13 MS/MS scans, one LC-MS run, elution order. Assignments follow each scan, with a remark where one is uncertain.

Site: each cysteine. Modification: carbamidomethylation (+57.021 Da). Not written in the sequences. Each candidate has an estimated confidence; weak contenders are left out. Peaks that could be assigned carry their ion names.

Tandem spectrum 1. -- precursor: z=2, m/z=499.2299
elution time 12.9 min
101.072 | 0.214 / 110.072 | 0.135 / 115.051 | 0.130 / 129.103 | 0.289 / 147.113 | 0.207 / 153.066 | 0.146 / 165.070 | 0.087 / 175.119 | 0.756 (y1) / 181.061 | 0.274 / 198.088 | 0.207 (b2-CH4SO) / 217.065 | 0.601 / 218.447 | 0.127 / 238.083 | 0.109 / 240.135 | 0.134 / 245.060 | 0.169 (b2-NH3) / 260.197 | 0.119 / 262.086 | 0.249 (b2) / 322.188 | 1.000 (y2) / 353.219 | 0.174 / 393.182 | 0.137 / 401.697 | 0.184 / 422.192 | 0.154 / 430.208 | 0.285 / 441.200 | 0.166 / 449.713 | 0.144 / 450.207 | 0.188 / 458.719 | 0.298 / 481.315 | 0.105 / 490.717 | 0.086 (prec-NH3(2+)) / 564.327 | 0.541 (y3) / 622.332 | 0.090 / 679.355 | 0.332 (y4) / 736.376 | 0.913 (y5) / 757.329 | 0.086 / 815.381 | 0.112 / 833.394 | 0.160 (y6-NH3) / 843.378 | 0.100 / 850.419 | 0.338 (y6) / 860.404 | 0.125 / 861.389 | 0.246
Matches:
1. M[+15.9949]NGDK[+114.0429]FR	99%
Formula: C40H64N14O14S; Neutral mass: 996.445 Da

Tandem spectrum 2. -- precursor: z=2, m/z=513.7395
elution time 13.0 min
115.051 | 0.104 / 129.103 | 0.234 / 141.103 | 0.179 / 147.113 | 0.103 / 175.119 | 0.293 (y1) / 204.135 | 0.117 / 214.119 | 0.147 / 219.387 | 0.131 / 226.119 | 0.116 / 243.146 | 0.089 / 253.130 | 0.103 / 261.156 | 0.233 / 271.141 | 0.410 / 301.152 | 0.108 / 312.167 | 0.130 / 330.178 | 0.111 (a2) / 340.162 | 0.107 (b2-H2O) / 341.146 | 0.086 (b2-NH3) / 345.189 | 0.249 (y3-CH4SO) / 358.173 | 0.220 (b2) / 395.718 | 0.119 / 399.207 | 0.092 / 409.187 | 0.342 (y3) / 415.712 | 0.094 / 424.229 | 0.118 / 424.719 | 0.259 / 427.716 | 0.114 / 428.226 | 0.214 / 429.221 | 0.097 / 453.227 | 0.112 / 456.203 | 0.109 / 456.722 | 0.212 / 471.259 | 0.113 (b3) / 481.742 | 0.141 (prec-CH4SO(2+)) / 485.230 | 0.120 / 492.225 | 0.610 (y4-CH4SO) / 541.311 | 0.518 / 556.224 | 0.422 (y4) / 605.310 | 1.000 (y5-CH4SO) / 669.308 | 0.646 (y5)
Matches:
1. DK[+114.0429]LM[+15.9949]SM[+15.9949]R	99%
Formula: C39H71N13O15S2; From protein: Cilia- and flagella-associated protein 36 (CFAP36, Q96G28); Residues: 281-287; Neutral mass: 1025.464 Da

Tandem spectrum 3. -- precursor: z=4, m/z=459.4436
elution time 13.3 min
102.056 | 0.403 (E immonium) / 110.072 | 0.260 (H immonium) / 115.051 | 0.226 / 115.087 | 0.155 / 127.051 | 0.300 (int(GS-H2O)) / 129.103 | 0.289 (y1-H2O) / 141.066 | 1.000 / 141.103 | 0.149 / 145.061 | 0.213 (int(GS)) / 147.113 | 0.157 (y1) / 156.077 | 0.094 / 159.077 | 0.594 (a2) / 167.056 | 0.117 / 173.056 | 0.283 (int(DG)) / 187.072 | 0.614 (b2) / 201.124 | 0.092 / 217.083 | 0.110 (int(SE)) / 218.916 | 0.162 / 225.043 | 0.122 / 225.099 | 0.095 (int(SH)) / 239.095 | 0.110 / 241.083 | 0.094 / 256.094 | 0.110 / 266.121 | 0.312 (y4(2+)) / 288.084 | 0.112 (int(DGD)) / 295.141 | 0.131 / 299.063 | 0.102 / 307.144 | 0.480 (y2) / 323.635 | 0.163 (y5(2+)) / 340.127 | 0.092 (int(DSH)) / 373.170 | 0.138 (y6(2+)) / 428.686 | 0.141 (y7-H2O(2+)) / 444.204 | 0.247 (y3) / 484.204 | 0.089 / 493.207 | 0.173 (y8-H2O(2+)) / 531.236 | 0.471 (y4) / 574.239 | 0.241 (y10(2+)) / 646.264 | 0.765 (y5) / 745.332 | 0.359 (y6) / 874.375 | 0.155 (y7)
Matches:
1. ADGDSK[+114.0429]GSEEVDSHCK	99%
Formula: C70H111N23O33S; From protein: Ribosomal biogenesis protein LAS1L (LAS1L, Q9Y4W2); Residues: 242-257; Neutral mass: 1833.745 Da

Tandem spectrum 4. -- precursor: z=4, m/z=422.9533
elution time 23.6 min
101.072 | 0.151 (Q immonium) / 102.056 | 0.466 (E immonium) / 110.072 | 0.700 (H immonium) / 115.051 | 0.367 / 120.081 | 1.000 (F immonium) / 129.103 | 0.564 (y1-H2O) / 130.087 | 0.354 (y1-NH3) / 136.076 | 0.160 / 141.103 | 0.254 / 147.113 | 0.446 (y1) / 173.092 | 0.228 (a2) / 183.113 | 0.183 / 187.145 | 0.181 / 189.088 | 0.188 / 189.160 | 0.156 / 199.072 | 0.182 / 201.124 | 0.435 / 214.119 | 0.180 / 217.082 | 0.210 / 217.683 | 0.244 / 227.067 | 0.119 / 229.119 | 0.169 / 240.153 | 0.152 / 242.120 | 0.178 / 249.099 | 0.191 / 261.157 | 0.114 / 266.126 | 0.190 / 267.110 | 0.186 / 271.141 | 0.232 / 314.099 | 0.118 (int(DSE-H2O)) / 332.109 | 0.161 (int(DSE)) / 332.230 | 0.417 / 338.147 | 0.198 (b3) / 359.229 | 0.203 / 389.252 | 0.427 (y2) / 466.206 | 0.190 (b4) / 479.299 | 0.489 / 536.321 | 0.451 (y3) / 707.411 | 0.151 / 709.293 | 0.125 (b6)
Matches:
1. AEHQQDSEDLFK[+114.0429]K	99%
Formula: C71H109N21O27; From protein: SUN domain-containing protein 2 (SUN2, Q9UH99); Residues: 364-376; Neutral mass: 1687.784 Da

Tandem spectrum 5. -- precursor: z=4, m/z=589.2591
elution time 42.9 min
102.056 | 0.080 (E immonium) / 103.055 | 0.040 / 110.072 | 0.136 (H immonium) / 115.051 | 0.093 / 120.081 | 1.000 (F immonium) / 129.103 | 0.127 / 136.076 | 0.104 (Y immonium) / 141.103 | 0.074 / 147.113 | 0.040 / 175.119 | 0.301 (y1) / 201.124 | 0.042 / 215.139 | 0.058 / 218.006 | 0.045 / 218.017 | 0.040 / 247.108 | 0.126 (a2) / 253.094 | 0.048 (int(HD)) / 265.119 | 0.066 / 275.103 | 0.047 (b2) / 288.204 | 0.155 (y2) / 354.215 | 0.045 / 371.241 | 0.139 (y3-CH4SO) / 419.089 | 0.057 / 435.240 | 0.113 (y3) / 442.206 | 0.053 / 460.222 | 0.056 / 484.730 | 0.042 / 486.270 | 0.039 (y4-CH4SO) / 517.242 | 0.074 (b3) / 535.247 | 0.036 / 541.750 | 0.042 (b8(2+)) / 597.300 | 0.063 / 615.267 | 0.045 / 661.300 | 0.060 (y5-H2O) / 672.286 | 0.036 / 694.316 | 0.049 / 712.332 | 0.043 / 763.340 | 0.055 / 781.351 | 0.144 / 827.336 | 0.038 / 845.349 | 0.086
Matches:
1. [-17.0265]-QYK[+114.0429]EAIHDMNFSNEDM[+15.9949]IR	70%
2. [-17.0265]-QYK[+114.0429]EAIHDM[+15.9949]NFSNEDMIR	15%
From protein: Transcription elongation factor A protein-like 2 (TCEAL2, Q9H3H9); Residues: 152-169; Neutral mass: 2353.007 Da

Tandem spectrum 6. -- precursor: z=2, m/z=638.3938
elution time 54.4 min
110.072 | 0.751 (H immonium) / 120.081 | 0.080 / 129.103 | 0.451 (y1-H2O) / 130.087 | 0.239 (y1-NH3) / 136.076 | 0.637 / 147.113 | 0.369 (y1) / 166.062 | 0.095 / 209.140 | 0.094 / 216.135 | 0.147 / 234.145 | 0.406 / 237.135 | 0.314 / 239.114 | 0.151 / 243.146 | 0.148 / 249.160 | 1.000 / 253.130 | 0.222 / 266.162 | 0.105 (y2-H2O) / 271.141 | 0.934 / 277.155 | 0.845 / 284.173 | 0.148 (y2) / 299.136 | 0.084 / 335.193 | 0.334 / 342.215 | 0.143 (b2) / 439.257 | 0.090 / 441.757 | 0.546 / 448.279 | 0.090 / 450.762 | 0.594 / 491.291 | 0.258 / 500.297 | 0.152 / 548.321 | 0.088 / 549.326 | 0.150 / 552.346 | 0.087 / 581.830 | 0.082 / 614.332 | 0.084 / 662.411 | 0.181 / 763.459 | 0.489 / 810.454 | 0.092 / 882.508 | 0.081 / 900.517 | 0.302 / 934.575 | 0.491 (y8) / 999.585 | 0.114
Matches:
1. VK[+114.0429]PIIDLVHK	90%
Formula: C59H102N16O15; From protein: Nucleoporin NUP188 (NUP188, Q5SRE5); Residues: 565-574; Neutral mass: 1274.773 Da
Probably co-isolated: LYVHTLTITSK, 2+, precursor 638.37. Ions: y2 234.145, b2 277.155, y3 335.193, y4 448.279, y5 549.326, b5 614.332, y6 662.411, y7 763.459, y8 900.517, y9 999.585

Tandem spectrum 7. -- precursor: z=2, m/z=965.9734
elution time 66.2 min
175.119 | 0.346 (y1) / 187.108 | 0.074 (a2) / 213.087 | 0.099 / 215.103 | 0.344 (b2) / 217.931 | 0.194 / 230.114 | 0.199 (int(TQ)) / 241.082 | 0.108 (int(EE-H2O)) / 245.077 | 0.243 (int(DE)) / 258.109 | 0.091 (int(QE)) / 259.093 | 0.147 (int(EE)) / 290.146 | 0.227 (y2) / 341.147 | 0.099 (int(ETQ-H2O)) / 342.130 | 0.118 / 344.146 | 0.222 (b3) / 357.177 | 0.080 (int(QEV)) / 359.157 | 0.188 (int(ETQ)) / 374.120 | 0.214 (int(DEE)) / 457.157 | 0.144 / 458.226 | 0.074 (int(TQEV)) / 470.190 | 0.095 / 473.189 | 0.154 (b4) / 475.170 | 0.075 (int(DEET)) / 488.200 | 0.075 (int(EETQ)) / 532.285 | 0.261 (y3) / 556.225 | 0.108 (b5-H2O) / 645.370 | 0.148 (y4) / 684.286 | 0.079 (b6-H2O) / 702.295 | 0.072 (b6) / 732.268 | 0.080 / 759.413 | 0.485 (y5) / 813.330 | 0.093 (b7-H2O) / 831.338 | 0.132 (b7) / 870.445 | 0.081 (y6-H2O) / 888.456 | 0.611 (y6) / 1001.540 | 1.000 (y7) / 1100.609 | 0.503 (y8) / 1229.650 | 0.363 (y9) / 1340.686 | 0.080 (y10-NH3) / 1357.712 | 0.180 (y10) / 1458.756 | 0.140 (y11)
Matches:
1. VDEETQEVLENLK[+114.0429]DR	99%
Formula: C79H131N23O33; From protein: 45 kDa calcium-binding protein (SDF4, Q9BRK5); Residues: 189-203; Neutral mass: 1929.932 Da

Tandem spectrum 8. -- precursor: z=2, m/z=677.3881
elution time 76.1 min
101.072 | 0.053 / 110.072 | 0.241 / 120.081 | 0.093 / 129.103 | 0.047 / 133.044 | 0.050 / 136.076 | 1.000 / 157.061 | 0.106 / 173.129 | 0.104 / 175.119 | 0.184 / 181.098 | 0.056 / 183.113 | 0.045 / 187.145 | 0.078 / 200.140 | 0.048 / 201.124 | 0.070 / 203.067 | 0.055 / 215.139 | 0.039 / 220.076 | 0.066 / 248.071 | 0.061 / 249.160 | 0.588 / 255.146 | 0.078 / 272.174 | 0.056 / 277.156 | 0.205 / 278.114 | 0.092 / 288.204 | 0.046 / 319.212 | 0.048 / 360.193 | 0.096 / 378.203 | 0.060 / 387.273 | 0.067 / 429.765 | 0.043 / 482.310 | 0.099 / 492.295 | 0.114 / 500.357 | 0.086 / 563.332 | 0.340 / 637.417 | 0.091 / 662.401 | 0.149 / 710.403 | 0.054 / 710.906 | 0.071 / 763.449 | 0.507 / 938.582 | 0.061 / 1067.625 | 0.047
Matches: not identified
Neutral mass: 1352.762 Da

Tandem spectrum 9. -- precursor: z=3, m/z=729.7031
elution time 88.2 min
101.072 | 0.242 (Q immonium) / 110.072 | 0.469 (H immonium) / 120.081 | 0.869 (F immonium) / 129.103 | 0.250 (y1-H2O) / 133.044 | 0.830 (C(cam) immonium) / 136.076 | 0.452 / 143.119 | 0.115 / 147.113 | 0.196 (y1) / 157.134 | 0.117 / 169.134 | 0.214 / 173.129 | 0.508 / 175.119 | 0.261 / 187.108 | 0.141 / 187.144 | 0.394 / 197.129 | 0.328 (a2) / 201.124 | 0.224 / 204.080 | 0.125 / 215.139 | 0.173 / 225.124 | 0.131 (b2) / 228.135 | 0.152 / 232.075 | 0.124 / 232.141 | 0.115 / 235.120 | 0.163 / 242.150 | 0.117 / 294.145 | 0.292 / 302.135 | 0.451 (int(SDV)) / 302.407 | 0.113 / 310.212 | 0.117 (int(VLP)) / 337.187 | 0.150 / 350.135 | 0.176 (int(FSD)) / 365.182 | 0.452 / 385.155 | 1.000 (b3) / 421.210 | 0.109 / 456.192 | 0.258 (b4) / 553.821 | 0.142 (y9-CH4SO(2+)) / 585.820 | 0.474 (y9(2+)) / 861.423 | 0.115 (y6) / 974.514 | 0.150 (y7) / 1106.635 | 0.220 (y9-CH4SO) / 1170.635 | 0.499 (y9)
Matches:
1. [-17.0265]-QICAFSDVLPVLSM[+15.9949]K[+114.0429]HTK	90%
Formula: C96H155N25O29S2; From protein: Protein AAR2 homolog (AAR2, Q9Y312); Residues: 154-171; Neutral mass: 2186.087 Da

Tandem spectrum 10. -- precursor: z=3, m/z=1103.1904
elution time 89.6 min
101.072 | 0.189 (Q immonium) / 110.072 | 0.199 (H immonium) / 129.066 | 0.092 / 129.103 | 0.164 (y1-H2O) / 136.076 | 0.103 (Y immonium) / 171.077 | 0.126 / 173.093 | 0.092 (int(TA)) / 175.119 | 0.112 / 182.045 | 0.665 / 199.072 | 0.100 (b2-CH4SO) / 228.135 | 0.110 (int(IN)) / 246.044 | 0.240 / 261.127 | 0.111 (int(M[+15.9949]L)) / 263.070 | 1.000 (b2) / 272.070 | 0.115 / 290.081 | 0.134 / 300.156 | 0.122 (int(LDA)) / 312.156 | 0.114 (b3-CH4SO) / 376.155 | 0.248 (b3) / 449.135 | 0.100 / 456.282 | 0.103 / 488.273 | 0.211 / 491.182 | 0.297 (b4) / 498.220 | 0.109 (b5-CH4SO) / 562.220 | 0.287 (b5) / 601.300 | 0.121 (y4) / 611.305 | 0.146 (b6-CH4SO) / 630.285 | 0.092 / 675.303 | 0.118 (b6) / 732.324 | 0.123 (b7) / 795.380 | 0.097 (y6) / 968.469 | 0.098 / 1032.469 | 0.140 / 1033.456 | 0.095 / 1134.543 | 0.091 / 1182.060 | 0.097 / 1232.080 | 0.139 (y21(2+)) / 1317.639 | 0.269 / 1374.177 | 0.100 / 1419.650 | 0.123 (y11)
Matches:
1. DM[+15.9949]LDALGITALINVSANCPNHFEGHYQYK	90%
Formula: C145H219N39O46S2; From protein: Dual specificity protein phosphatase 1 (DUSP1, P28562); Residues: 193-221; Neutral mass: 3306.549 Da

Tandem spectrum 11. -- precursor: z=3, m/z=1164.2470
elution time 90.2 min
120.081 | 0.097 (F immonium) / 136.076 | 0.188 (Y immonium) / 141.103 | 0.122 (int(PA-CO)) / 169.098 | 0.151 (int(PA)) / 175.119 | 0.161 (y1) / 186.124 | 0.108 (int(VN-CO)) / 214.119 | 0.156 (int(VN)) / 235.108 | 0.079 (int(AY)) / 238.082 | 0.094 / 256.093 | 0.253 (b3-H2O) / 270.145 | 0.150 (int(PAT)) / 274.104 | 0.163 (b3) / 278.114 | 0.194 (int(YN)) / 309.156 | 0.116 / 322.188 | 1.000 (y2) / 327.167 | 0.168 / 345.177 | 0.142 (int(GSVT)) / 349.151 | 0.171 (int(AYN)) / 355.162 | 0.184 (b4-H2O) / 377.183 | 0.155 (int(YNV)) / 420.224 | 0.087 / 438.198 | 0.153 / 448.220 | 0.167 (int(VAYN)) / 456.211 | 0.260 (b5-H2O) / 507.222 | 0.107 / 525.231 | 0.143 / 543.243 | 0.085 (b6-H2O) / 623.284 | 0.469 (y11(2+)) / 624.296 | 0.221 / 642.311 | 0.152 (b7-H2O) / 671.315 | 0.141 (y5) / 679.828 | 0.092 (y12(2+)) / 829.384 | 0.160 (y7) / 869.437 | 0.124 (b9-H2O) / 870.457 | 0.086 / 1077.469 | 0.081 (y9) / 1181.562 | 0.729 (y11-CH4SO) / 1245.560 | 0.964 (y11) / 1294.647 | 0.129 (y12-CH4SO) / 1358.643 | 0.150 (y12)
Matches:
1. EGSVTSVNLTK[+114.0429]LEGGVAYNVIPATM[+15.9949]SASFDFR	90%
Formula: C152H240N40O52S; From protein: Aminoacylase-1 (ACY1, Q03154); Residues: 245-276; Neutral mass: 3489.719 Da

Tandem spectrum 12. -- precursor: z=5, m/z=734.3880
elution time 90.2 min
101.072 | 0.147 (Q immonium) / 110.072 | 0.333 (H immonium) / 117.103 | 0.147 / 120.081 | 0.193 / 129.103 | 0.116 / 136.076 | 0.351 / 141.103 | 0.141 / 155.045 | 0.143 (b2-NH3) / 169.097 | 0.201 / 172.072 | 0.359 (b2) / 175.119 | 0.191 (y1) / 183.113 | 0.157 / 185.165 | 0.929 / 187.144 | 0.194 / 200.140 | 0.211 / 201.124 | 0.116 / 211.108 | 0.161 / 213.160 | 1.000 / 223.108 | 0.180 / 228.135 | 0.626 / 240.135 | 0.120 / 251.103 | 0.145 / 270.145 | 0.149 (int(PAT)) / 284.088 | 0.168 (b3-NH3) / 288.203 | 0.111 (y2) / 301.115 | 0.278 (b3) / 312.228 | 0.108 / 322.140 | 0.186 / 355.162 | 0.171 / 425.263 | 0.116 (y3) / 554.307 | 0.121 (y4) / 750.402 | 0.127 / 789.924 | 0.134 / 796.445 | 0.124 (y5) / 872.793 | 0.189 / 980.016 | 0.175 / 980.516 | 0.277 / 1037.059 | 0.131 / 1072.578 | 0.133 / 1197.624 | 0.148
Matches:
1. GNEVSALPATLDSLSIHQLAAQGELDQLK[+114.0429]EHLR	60%
Neutral mass: 3666.904 Da

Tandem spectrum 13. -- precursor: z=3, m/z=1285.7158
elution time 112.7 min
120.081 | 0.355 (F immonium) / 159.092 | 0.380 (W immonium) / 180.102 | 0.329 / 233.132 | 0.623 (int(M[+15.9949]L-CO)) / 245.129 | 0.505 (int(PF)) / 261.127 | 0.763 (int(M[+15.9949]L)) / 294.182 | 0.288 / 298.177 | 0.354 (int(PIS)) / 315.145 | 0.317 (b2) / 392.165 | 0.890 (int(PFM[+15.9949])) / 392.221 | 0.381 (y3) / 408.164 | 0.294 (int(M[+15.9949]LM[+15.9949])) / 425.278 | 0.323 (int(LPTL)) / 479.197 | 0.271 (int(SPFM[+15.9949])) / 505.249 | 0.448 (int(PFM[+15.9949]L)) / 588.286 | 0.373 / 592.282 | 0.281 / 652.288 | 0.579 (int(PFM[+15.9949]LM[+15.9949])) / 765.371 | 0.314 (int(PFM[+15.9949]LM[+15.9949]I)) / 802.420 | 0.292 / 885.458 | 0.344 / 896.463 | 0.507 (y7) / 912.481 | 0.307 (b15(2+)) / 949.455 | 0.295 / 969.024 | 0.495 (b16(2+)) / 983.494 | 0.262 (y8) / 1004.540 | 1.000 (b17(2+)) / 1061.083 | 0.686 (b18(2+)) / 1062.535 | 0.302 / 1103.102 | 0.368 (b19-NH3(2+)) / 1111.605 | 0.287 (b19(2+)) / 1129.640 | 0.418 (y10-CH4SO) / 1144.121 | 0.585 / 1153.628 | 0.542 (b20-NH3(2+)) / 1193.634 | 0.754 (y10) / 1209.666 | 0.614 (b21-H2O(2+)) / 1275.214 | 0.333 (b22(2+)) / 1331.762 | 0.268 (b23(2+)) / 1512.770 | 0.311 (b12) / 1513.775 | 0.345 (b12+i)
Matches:
1. WQFEHTKPTPFLPTLIALTTLLLPISPFM[+15.9949]LM[+15.9949]IL	90%
Formula: C187H292N38O45S2; From protein: NADH-ubiquinone oxidoreductase chain 2 (MT-ND2, P03891); Residues: 315-347; Neutral mass: 3854.126 Da

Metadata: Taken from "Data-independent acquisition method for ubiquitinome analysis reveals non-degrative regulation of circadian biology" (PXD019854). This sample is of Homo sapiens origin. Sample details: strain: U2OS; material: cells; treatment: MG132 (proteasome inhibitor); dose: 10 µM; time: 4 h; medium: DMEM with 10% fetal bovine serum; extract: diGly (K-ε-GG) antibody enrichment; fraction: pool P2. Proteolytic enzyme: trypsin. Mass spectrometer Q Exactive, fragmentation HCD.